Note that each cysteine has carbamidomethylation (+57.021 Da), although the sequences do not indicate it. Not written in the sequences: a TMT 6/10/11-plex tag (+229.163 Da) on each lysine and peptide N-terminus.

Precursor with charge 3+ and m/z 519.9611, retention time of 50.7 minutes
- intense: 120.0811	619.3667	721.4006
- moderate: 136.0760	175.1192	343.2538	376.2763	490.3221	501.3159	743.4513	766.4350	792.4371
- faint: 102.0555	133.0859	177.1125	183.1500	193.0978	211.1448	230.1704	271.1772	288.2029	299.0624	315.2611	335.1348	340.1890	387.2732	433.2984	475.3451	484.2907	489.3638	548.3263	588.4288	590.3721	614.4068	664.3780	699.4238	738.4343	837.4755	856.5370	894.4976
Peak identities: 120.0811 -> imm(F), 619.3667 -> b3, 721.4006 -> y6, 136.0760 -> imm(Y), 766.4350 -> b4, 501.3159 -> y4, 490.3221 -> b2, 792.4371 -> y7, 175.1192 -> y1, 343.2538 -> b1, 664.3780 -> y5, 894.4976 -> b6, 102.0555 -> imm(E), 230.1704 -> cleaved tag, 387.2732 -> y3, 288.2029 -> y2, 837.4755 -> b5, 335.1348 -> GYN internal, 484.2907 -> y4-17, 271.1772 -> y2-17, 315.2611 -> a1
First choice: LFEFAGYNVLR
Conf.: 0.99
Could also be: -
PTMs: only the fixed ones
Elemental formula: C72[13C]4H113N16[15N]O18
Mass error: +3.9 ppm
Explained intensity: 75%
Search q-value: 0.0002
Protein: Arginine--tRNA ligase, cytoplasmic (Rars1, P40329)
Protein positions: 224-234
Organism: Rattus norvegicus
Observed mass: 1556.861 Da
Order not shown by the fragments: none

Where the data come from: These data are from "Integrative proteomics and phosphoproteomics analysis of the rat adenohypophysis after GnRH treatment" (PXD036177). Origin (species): Rattus norvegicus. Conditions of this sample: material: adenohypophysis; multiplexed conditions: negative control and GnRH (gonadorelin) treated. Digestion: trypsin. Spectra were acquired by HCD fragmentation; the instrument was Q Exactive HF.